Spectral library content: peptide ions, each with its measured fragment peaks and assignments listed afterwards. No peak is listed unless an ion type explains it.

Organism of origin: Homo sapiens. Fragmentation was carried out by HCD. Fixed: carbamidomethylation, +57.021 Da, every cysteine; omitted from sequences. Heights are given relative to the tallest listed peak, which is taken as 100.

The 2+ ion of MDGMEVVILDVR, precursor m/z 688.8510
161.074 / 5 int. GM-CO
175.119 / 22 y1
189.069 / 4 int. GM
219.080 / 5 a2
247.075 / 23 b2
274.187 / 100 y2
304.097 / 75 b3
318.112 / 5 int. GME
389.215 / 7 y3
502.299 / 11 y4
564.181 / 7 b5
615.383 / 55 y5
714.453 / 86 y6
813.517 / 75 y7
942.562 / 54 y8
1130.625 / 23 y10
1245.643 / 11 y11
Reliability: 99%